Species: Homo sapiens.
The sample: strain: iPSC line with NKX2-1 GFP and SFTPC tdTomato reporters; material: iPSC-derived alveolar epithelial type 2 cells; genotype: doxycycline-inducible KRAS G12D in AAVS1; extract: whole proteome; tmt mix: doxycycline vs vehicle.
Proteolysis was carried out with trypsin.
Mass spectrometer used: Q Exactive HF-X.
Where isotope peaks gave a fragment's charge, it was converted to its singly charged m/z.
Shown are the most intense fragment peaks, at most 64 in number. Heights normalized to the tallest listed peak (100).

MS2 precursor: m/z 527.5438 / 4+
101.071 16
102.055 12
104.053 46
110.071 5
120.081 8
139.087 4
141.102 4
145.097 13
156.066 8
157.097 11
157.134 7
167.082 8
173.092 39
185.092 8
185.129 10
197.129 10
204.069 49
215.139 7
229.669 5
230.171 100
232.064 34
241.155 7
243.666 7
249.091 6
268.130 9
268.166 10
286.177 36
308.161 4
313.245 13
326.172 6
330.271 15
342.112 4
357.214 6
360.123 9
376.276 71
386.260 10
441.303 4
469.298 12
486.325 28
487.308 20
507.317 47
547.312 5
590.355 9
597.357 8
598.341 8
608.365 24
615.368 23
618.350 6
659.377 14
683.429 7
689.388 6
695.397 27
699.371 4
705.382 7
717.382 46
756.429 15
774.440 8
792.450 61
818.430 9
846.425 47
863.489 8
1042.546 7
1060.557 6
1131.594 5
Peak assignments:
  230.171 intact tag
  376.276 y1+
  792.450 y5+
  507.317 y2+
  846.425 b4+
  104.053 imm(M)
  717.382 b3+
  286.177 internal-ITA
  695.397 y4+
  608.365 y3+
  101.071 imm(Q)
  102.055 imm(E)
  268.166 internal-ITA-H2O
  590.355 y3-H2O+
  818.430 a4+
  863.489 y6+
  774.440 y5-H2O+
  1042.546 b6-H2O+
  1060.557 b6+
  357.214 internal-TALA
  689.388 a3+
  1131.594 b7+
  699.371 b3-H2O+
ID: [TMT6plex]-MQK[Succinyl]EITALAPSTMK[TMT6plex]
How sure: 0.90
Not ruled out: n/a
PTMs: a TMT 6/10/11-plex tag on the N-terminus, succinylation on K3 and a TMT 6/10/11-plex tag on K14 | Molecular formula: C86[13C]8H161N19[15N]2O28S2 | Matched intensity: 56% | Cleavages seen: 10 of 13 | Neutral mass: 2106.146 Da | Residues whose order the peaks leave open: M1-K3, I5-T6